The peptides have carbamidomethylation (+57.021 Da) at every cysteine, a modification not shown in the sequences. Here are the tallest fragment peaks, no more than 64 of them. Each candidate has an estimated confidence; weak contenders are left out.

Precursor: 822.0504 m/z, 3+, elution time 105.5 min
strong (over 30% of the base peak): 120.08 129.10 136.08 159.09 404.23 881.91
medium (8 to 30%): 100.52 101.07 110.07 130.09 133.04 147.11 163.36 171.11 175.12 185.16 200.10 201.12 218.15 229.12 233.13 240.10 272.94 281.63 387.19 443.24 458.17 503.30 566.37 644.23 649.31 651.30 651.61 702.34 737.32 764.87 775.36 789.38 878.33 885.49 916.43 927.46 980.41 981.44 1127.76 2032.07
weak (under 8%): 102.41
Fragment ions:
  147.11 y1 +K
  218.15 y2 +A
  404.23 y3 +W
  503.30 y4 +V
  885.49 y8
  443.24 y8++
  881.91 y16++
  702.34 b8
  129.10 y1-H2O
  130.09 y1-NH3
  201.12 y2-NH3
  171.11 int AV
  200.10 int AQ
  229.12 int DL
  644.23 int PPSSCD
  101.07 Imm-Q
  120.08 Imm-F
  133.04 Imm-C(cam)
  159.09 Imm-W
Possible identities: {"ASSSAQAVPPSSCDFSPGDLVWAK": 0.90}
Chemical formula: C107H162N28O37S | Theoretical neutral mass: 2463.1376 Da | Precursor error: -3.4 ppm | Backbone bonds with an ion: 6 of 23 | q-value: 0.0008 | Protein match: DNA mismatch repair protein Msh6 (Msh6, P54276) | Measured neutral mass: 2463.129 Da

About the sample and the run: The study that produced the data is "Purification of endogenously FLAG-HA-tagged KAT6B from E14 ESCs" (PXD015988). Material from Mus musculus was analysed. The sample: strain: E14 embryonic stem cells; material: nuclear extract; genotype: endogenous N-terminal FLAG-HA-tagged Kat6b; treatment: FLAG affinity purification, bait KAT6B; extract: anti-FLAG pull-down eluate, in-gel trypsin digest. The sample was digested using trypsin. Instrument = Orbitrap Fusion Lumos; fragmentation = HCD.